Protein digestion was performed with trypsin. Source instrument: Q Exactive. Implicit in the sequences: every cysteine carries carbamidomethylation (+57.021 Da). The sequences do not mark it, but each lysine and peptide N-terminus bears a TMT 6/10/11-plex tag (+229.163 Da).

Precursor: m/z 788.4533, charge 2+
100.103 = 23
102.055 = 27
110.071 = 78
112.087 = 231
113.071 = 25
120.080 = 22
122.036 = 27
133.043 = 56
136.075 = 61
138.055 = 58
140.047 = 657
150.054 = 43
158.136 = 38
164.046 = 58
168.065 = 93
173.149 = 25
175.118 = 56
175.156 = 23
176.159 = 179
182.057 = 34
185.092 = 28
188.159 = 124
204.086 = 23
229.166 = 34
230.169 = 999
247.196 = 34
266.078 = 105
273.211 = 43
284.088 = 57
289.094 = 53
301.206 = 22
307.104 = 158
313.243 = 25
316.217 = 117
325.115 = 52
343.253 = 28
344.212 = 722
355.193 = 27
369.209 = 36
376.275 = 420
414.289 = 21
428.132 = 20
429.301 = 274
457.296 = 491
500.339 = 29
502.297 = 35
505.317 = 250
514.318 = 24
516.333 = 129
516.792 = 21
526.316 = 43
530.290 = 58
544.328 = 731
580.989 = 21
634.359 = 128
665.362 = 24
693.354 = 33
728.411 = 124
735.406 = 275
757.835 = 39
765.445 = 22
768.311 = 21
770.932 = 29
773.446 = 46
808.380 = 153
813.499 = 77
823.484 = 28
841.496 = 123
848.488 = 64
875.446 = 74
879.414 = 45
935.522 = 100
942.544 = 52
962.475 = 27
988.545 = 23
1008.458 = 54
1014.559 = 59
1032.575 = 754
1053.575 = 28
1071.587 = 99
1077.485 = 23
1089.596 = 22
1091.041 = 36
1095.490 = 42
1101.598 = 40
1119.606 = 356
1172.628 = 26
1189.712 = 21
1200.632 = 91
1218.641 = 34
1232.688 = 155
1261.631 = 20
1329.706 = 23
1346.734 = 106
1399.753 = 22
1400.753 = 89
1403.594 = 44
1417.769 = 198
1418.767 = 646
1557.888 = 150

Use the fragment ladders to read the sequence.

The neutral mass is 1574.892 Da for the 2+ precursor at m/z 788.4533.

Start at 19.018 (water plus a proton) and follow the y series from the C-terminus:
y1 376.275: +357.257 = K(+229.16)
y2 505.317: +129.042 = E
y3 634.359: +129.042 = E
y4 735.406: +101.047 = T
y5 848.488: +113.082 = L/I
y6 935.522: +87.034 = S
y7 1032.575: +97.053 = P
y8 1119.606: +87.031 = S
y9 1232.688: +113.082 = L/I
Delta (MH+ - last y): 343.21 = N with the terminal +229.16

Stepping through the b ions from the N-terminus, beginning from a proton (1.007):
b1 344.212: +343.205 = N with the terminal +229.16
b2 457.296: +113.084 = L/I
b3 544.328: +87.032 = S
b5 728.411: +184.083 = perhaps P + S (order unknown)
b6 841.496: +113.085 = L/I
b7 942.544: +101.048 = T
b8 1071.587: +129.043 = E
b9 1200.632: +129.045 = E
Last b ion to whole peptide (MH+, less water): 357.26 = K(+229.16)

The matched sequence, NLSPSITEEK, has a theoretical mass of 1574.892 Da. Telling L from I takes more than these masses.

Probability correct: 99%
Identified fragments: 230.169 is intact tag | 1032.575 is y7 | 544.328 is b3 | 344.212 is b1 | 457.296 is b2 | 376.275 is y1 | 1119.606 is y8 | 735.406 is y4 | 429.301 is a2 | 505.317 is y2 | 1232.688 is y9 | 516.333 is a3 | 634.359 is y3 | 728.411 is b5 | 841.496 is b6 | 316.217 is a1 | 935.522 is y6 | 1071.587 is b8 | 1200.632 is b9 | 813.499 is a6 | 848.488 is y5 | 1014.559 is y7-H2O | 942.544 is b7 | 526.316 is b3-H2O | 1101.598 is y8-H2O | 823.484 is b6-H2O | 185.092 is internal SP | 1053.575 is b8-H2O | 102.055 is E immonium | 1172.628 is a9 | 516.792 is y7++